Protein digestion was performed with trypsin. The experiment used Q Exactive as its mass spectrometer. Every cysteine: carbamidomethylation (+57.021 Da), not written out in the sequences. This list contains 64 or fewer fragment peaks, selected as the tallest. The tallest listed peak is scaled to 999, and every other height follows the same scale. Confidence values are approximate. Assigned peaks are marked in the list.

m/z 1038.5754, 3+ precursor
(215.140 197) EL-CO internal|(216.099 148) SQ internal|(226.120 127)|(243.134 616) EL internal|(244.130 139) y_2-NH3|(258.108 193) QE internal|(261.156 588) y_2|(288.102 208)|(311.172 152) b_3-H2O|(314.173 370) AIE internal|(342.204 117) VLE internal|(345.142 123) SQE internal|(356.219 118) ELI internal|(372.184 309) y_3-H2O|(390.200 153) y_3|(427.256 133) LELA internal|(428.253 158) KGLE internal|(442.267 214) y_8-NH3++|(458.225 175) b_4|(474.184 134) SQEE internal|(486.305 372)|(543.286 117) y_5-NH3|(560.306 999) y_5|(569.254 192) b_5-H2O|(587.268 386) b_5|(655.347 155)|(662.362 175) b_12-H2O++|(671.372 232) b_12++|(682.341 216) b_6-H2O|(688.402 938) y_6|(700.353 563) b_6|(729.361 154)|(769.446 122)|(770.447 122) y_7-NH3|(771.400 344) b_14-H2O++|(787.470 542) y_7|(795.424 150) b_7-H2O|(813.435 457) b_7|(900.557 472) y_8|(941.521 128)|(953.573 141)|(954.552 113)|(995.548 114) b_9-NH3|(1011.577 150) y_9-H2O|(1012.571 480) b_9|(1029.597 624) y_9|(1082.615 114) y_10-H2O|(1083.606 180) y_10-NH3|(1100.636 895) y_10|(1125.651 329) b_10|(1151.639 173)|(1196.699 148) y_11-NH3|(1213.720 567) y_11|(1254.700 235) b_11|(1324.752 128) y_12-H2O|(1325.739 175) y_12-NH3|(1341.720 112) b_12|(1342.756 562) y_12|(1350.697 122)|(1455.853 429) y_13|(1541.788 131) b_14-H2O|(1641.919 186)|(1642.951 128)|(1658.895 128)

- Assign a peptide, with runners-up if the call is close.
  1) LSQEELIKAIESMSVLELAELVKGLENK, probability 0.99

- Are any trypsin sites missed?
  Cleavage did not occur after K8 and K23; the total is 2.

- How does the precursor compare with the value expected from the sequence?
  Error +3.3 ppm vs. calculated m/z 1038.5720.

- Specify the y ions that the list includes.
  y2, y3, y5, y6, y7, y8, y9, y10, y11, y12 and y13.